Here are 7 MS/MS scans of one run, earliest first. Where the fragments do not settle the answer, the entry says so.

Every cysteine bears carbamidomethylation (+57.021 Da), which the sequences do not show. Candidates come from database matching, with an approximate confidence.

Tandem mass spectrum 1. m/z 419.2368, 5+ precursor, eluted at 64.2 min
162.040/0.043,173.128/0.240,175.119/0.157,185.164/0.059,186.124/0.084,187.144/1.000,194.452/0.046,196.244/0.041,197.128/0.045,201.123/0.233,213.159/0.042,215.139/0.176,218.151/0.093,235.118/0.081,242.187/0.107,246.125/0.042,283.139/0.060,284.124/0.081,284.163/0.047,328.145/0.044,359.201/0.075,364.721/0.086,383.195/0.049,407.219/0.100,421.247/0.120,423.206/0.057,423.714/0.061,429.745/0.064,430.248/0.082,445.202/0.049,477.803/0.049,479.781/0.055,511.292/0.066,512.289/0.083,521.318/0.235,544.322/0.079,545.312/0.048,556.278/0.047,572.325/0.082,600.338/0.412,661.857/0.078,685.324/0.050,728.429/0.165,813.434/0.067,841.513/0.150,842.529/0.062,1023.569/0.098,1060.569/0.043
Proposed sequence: SGKGDIIVNGKPIKEYFAR
Reliability: 0.90
Matched intensity: 14%; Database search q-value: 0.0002
Peaks accounted for:
162.040/0.043 [?],173.128/0.240 [?],175.119/0.157 [y1],185.164/0.059 [?],186.124/0.084 [?],187.144/1.000 [?],194.452/0.046 [?],196.244/0.041 [?],197.128/0.045 [?],201.123/0.233 [?],213.159/0.042 [?],215.139/0.176 [?],218.151/0.093 [?],235.118/0.081 [?],242.187/0.107 [?],246.125/0.042 [?],283.139/0.060 [?],284.124/0.081 [?],284.163/0.047 [?],328.145/0.044 [?],359.201/0.075 [?],364.721/0.086 [?],383.195/0.049 [?],407.219/0.100 [y6(2+)],421.247/0.120 [?],423.206/0.057 [?],423.714/0.061 [?],429.745/0.064 [?],430.248/0.082 [?],445.202/0.049 [b5],477.803/0.049 [?],479.781/0.055 [?],511.292/0.066 [?],512.289/0.083 [y8(2+)],521.318/0.235 [?],544.322/0.079 [?],545.312/0.048 [?],556.278/0.047 [y4],572.325/0.082 [?],600.338/0.412 [?],661.857/0.078 [y11(2+)],685.324/0.050 [y5],728.429/0.165 [?],813.434/0.067 [y6],841.513/0.150 [?],842.529/0.062 [?],1023.569/0.098 [y8],1060.569/0.043 [?]

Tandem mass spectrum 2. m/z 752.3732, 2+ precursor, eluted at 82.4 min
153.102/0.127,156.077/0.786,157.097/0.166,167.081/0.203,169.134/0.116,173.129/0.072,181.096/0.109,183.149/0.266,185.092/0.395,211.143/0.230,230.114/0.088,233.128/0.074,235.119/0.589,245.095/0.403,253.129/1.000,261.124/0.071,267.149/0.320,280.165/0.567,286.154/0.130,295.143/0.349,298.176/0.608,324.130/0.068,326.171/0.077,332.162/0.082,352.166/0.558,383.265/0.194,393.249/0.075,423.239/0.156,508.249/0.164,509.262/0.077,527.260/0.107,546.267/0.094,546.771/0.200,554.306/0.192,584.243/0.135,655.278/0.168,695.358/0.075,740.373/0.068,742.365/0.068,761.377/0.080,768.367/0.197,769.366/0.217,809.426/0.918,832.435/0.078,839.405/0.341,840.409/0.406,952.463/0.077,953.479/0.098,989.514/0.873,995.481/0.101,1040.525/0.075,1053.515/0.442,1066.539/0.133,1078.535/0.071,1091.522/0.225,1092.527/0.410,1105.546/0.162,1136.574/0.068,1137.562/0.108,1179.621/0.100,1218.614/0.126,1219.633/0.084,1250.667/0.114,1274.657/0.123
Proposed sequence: FFGVPM[+15.9949]PGTPGQPR
Reliability: 0.90
Matched intensity: 26%; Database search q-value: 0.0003
Peaks accounted for:
153.102/0.127 [?],156.077/0.786 [?],157.097/0.166 [?],167.081/0.203 [?],169.134/0.116 [?],173.129/0.072 [?],181.096/0.109 [?],183.149/0.266 [?],185.092/0.395 [?],211.143/0.230 [?],230.114/0.088 [?],233.128/0.074 [?],235.119/0.589 [?],245.095/0.403 [?],253.129/1.000 [?],261.124/0.071 [?],267.149/0.320 [a2],280.165/0.567 [?],286.154/0.130 [?],295.143/0.349 [b2],298.176/0.608 [?],324.130/0.068 [?],326.171/0.077 [?],332.162/0.082 [?],352.166/0.558 [b3],383.265/0.194 [?],393.249/0.075 [?],423.239/0.156 [?],508.249/0.164 [?],509.262/0.077 [?],527.260/0.107 [y10(2+)],546.267/0.094 [?],546.771/0.200 [?],554.306/0.192 [y5],584.243/0.135 [?],655.278/0.168 [?],695.358/0.075 [?],740.373/0.068 [?],742.365/0.068 [?],761.377/0.080 [?],768.367/0.197 [?],769.366/0.217 [?],809.426/0.918 [y8],832.435/0.078 [?],839.405/0.341 [?],840.409/0.406 [?],952.463/0.077 [?],953.479/0.098 [?],989.514/0.873 [y10-CH4SO],995.481/0.101 [?],1040.525/0.075 [b11-CH4SO],1053.515/0.442 [y10],1066.539/0.133 [?],1078.535/0.071 [?],1091.522/0.225 [?],1092.527/0.410 [?],1105.546/0.162 [?],1136.574/0.068 [?],1137.562/0.108 [?],1179.621/0.100 [?],1218.614/0.126 [?],1219.633/0.084 [?],1250.667/0.114 [?],1274.657/0.123 [?]

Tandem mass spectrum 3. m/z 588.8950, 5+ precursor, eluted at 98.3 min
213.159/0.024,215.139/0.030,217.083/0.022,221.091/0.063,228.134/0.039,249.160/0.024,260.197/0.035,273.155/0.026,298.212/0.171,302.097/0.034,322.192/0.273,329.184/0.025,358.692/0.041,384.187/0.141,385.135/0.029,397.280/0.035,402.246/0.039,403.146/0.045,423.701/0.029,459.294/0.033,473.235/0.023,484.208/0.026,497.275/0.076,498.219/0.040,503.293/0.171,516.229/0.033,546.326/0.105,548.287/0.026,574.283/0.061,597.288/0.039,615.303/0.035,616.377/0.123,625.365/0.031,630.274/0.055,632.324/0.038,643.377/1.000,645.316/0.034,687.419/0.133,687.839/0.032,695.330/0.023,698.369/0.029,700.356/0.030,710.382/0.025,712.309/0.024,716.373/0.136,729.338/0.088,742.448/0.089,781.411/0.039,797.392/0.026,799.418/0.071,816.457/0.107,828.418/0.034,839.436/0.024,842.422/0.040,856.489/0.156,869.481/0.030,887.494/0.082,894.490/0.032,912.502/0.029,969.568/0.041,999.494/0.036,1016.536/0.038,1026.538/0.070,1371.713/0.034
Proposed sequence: M[+15.9949]RHYEIVFIVHPDQSEQVPAMIER
Reliability: 0.60
Also possible: something unlisted - 0.40
Peaks accounted for:
213.159/0.024 [?],215.139/0.030 [?],217.083/0.022 [?],221.091/0.063 [?],228.134/0.039 [?],249.160/0.024 [?],260.197/0.035 [?],273.155/0.026 [?],298.212/0.171 [?],302.097/0.034 [?],322.192/0.273 [?],329.184/0.025 [?],358.692/0.041 [y6(2+)],384.187/0.141 [?],385.135/0.029 [?],397.280/0.035 [?],402.246/0.039 [?],403.146/0.045 [?],423.701/0.029 [b6(2+)],459.294/0.033 [?],473.235/0.023 [b7(2+)],484.208/0.026 [?],497.275/0.076 [?],498.219/0.040 [?],503.293/0.171 [?],516.229/0.033 [?],546.326/0.105 [?],548.287/0.026 [y4],574.283/0.061 [?],597.288/0.039 [?],615.303/0.035 [?],616.377/0.123 [?],625.365/0.031 [?],630.274/0.055 [?],632.324/0.038 [?],643.377/1.000 [?],645.316/0.034 [?],687.419/0.133 [?],687.839/0.032 [?],695.330/0.023 [?],698.369/0.029 [y6-H2O],700.356/0.030 [?],710.382/0.025 [?],712.309/0.024 [?],716.373/0.136 [y6],729.338/0.088 [?],742.448/0.089 [?],781.411/0.039 [?],797.392/0.026 [?],799.418/0.071 [?],816.457/0.107 [?],828.418/0.034 [?],839.436/0.024 [?],842.422/0.040 [?],856.489/0.156 [?],869.481/0.030 [?],887.494/0.082 [?],894.490/0.032 [?],912.502/0.029 [?],969.568/0.041 [?],999.494/0.036 [?],1016.536/0.038 [?],1026.538/0.070 [?],1371.713/0.034 [?]

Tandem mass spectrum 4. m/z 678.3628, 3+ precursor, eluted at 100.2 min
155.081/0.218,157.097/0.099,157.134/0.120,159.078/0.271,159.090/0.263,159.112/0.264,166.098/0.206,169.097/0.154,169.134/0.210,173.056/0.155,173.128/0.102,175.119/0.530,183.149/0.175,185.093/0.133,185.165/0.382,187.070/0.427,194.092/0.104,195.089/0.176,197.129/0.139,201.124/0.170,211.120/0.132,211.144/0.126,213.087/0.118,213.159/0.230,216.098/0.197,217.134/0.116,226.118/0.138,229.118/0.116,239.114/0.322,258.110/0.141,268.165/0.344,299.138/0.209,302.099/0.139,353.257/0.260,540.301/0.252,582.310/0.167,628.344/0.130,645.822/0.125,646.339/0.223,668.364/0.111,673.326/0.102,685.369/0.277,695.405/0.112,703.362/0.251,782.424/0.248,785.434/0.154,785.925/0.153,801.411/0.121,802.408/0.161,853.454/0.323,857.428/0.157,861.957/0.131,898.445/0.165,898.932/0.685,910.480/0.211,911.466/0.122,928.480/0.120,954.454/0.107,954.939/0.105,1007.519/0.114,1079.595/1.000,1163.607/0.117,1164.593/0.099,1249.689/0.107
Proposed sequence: DAATNTPLGIPSISLGHNVR
Reliability: 0.90
Matched intensity: 28%; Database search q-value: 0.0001
Peaks accounted for:
155.081/0.218 [?],157.097/0.099 [?],157.134/0.120 [?],159.078/0.271 [a2],159.090/0.263 [?],159.112/0.264 [?],166.098/0.206 [?],169.097/0.154 [?],169.134/0.210 [?],173.056/0.155 [?],173.128/0.102 [?],175.119/0.530 [y1],183.149/0.175 [?],185.093/0.133 [?],185.165/0.382 [?],187.070/0.427 [b2],194.092/0.104 [?],195.089/0.176 [?],197.129/0.139 [?],201.124/0.170 [?],211.120/0.132 [?],211.144/0.126 [?],213.087/0.118 [?],213.159/0.230 [?],216.098/0.197 [?],217.134/0.116 [?],226.118/0.138 [?],229.118/0.116 [?],239.114/0.322 [?],258.110/0.141 [b3],268.165/0.344 [internal PLG],299.138/0.209 [?],302.099/0.139 [?],353.257/0.260 [?],540.301/0.252 [y10(2+)],582.310/0.167 [y5],628.344/0.130 [?],645.822/0.125 [?],646.339/0.223 [?],668.364/0.111 [?],673.326/0.102 [?],685.369/0.277 [?],695.405/0.112 [y6],703.362/0.251 [?],782.424/0.248 [y7],785.434/0.154 [?],785.925/0.153 [?],801.411/0.121 [?],802.408/0.161 [?],853.454/0.323 [?],857.428/0.157 [?],861.957/0.131 [?],898.445/0.165 [?],898.932/0.685 [?],910.480/0.211 [?],911.466/0.122 [?],928.480/0.120 [?],954.454/0.107 [?],954.939/0.105 [?],1007.519/0.114 [?],1079.595/1.000 [y10],1163.607/0.117 [?],1164.593/0.099 [?],1249.689/0.107 [y12]

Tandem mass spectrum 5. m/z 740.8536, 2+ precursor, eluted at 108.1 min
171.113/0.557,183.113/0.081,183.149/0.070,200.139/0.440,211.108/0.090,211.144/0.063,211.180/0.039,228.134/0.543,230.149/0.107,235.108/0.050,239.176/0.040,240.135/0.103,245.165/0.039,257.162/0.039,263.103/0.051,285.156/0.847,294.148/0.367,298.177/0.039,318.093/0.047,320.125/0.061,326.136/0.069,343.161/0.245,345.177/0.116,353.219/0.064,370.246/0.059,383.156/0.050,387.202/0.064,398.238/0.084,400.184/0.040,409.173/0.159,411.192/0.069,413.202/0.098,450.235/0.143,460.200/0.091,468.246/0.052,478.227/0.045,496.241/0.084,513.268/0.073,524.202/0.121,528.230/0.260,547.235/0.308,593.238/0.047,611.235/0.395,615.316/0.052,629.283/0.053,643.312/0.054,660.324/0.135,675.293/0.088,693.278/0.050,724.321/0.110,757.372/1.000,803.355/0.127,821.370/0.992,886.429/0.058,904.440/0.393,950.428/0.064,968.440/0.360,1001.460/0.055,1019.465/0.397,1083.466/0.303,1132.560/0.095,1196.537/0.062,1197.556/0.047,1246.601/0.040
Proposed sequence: GLNLDFPLSDDM[+15.9949]K
Reliability: 0.99
Matched intensity: 85%; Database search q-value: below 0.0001
Peaks accounted for:
171.113/0.557 [b2],183.113/0.081 [?],183.149/0.070 [internal PL-CO],200.139/0.440 [internal LN-CO],211.108/0.090 [?],211.144/0.063 [internal PL],211.180/0.039 [?],228.134/0.543 [internal LN],230.149/0.107 [y2-CH4SO],235.108/0.050 [internal DF-CO],239.176/0.040 [?],240.135/0.103 [?],245.165/0.039 [?],257.162/0.039 [a3],263.103/0.051 [internal DF],285.156/0.847 [b3],294.148/0.367 [y2],298.177/0.039 [internal PLS],318.093/0.047 [internal SDD],320.125/0.061 [?],326.136/0.069 [?],343.161/0.245 [internal NLD],345.177/0.116 [y3-CH4SO],353.219/0.064 [?],370.246/0.059 [a4],383.156/0.050 [?],387.202/0.064 [?],398.238/0.084 [b4],400.184/0.040 [?],409.173/0.159 [y3],411.192/0.069 [y7(2+)],413.202/0.098 [internal PLSD],450.235/0.143 [?],460.200/0.091 [y4-CH4SO],468.246/0.052 [?],478.227/0.045 [?],496.241/0.084 [b5-NH3],513.268/0.073 [b5],524.202/0.121 [y4],528.230/0.260 [internal PLSDD],547.235/0.308 [y5-CH4SO],593.238/0.047 [?],611.235/0.395 [y5],615.316/0.052 [?],629.283/0.053 [?],643.312/0.054 [b6-NH3],660.324/0.135 [y6-CH4SO],675.293/0.088 [?],693.278/0.050 [?],724.321/0.110 [y6],757.372/1.000 [y7-CH4SO],803.355/0.127 [y7-H2O],821.370/0.992 [y7],886.429/0.058 [?],904.440/0.393 [y8-CH4SO],950.428/0.064 [y8-H2O],968.440/0.360 [y8],1001.460/0.055 [?],1019.465/0.397 [y9-CH4SO],1083.466/0.303 [y9],1132.560/0.095 [?],1196.537/0.062 [?],1197.556/0.047 [?],1246.601/0.040 [y11-CH4SO]

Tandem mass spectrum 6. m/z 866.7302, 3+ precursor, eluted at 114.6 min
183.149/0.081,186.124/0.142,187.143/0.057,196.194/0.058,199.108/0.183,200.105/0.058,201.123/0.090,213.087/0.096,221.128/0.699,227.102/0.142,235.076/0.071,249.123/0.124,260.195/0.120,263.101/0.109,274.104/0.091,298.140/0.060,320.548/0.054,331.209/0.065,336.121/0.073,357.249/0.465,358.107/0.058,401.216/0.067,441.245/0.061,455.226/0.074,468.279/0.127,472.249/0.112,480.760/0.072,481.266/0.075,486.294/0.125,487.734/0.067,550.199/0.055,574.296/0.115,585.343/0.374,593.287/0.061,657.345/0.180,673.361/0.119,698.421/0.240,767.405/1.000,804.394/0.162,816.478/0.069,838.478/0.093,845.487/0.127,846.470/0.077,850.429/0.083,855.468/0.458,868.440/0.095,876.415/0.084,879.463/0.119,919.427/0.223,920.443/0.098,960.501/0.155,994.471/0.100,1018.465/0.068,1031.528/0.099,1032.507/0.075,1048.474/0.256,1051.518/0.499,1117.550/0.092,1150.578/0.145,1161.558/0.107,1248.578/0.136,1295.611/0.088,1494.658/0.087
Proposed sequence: VGM[+15.9949]NVRWDGATM[+15.9949]SLEDMVNEGVR
Reliability: 0.90
Matched intensity: 14%; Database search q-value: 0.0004
Peaks accounted for:
183.149/0.081 [?],186.124/0.142 [?],187.143/0.057 [?],196.194/0.058 [?],199.108/0.183 [?],200.105/0.058 [?],201.123/0.090 [?],213.087/0.096 [?],221.128/0.699 [?],227.102/0.142 [?],235.076/0.071 [?],249.123/0.124 [?],260.195/0.120 [?],263.101/0.109 [?],274.104/0.091 [?],298.140/0.060 [?],320.548/0.054 [?],331.209/0.065 [y3],336.121/0.073 [?],357.249/0.465 [?],358.107/0.058 [?],401.216/0.067 [?],441.245/0.061 [?],455.226/0.074 [?],468.279/0.127 [?],472.249/0.112 [?],480.760/0.072 [?],481.266/0.075 [?],486.294/0.125 [?],487.734/0.067 [b8(2+)],550.199/0.055 [?],574.296/0.115 [y5],585.343/0.374 [?],593.287/0.061 [b11-H2O(2+)],657.345/0.180 [?],673.361/0.119 [y6],698.421/0.240 [?],767.405/1.000 [?],804.394/0.162 [y7],816.478/0.069 [?],838.478/0.093 [?],845.487/0.127 [?],846.470/0.077 [?],850.429/0.083 [?],855.468/0.458 [?],868.440/0.095 [?],876.415/0.084 [?],879.463/0.119 [?],919.427/0.223 [y8],920.443/0.098 [?],960.501/0.155 [?],994.471/0.100 [?],1018.465/0.068 [?],1031.528/0.099 [?],1032.507/0.075 [?],1048.474/0.256 [y9],1051.518/0.499 [?],1117.550/0.092 [?],1150.578/0.145 [?],1161.558/0.107 [y10],1248.578/0.136 [y11],1295.611/0.088 [?],1494.658/0.087 [?]

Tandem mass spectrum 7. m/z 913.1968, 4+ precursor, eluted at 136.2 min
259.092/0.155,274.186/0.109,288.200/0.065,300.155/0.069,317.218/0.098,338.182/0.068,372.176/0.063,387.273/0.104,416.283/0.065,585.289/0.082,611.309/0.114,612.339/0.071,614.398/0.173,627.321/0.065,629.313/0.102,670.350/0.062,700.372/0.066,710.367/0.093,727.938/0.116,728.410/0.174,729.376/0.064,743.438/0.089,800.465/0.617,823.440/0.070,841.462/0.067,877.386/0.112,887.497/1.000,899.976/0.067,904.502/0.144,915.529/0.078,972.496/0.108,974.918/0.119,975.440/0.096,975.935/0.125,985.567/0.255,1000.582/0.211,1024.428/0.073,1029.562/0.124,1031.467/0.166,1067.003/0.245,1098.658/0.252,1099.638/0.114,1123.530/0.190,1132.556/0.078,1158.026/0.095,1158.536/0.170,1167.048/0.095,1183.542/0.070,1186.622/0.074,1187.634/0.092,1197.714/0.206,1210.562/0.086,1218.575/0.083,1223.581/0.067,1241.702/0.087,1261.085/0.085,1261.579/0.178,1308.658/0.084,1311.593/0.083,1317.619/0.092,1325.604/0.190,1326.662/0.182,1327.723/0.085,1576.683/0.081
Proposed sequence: YGEFTAHAFQGVDTGTEHLALSMGEISGENLLVR
Reliability: 0.90
Matched intensity: 48%; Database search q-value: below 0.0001
Peaks accounted for:
259.092/0.155 [?],274.186/0.109 [y2],288.200/0.065 [?],300.155/0.069 [internal GEI],317.218/0.098 [?],338.182/0.068 [?],372.176/0.063 [?],387.273/0.104 [y3],416.283/0.065 [?],585.289/0.082 [?],611.309/0.114 [?],612.339/0.071 [?],614.398/0.173 [y5],627.321/0.065 [?],629.313/0.102 [?],670.350/0.062 [?],700.372/0.066 [?],710.367/0.093 [?],727.938/0.116 [?],728.410/0.174 [?],729.376/0.064 [?],743.438/0.089 [y6],800.465/0.617 [y7],823.440/0.070 [?],841.462/0.067 [?],877.386/0.112 [b8],887.497/1.000 [y8],899.976/0.067 [?],904.502/0.144 [?],915.529/0.078 [?],972.496/0.108 [?],974.918/0.119 [b18(2+)],975.440/0.096 [?],975.935/0.125 [?],985.567/0.255 [?],1000.582/0.211 [y9],1024.428/0.073 [?],1029.562/0.124 [?],1031.467/0.166 [b19(2+)],1067.003/0.245 [b20(2+)],1098.658/0.252 [?],1099.638/0.114 [?],1123.530/0.190 [b21(2+)],1132.556/0.078 [?],1158.026/0.095 [b22-H2O(2+)],1158.536/0.170 [b22-NH3(2+)],1167.048/0.095 [b22(2+)],1183.542/0.070 [?],1186.622/0.074 [?],1187.634/0.092 [?],1197.714/0.206 [?],1210.562/0.086 [?],1218.575/0.083 [?],1223.581/0.067 [b23-H2O(2+)],1241.702/0.087 [?],1261.085/0.085 [b24(2+)],1261.579/0.178 [b24(2+) M+1],1308.658/0.084 [?],1311.593/0.083 [?],1317.619/0.092 [?],1325.604/0.190 [b25(2+)],1326.662/0.182 [?],1327.723/0.085 [?],1576.683/0.081 [?]

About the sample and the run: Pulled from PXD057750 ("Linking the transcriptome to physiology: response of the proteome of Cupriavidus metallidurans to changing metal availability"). Sample source (organism): Cupriavidus metallidurans CH34. Cupriavidus metallidurans CH34 and its plasmid-free derivative AE104 were challenged with a toxic metal mix or starved of metals with EDTA and compared with untreated controls. Label-free bottom-up proteomics measured the proteome changes after 3 hours (1.5 cell duplications), in soluble and membrane fractions. Sample details: medium: Tris-buffered mineral salt medium with sodium gluconate. Enzymatic digestion was performed using trypsin. Instrument = Orbitrap Exploris 480; fragmentation = HCD.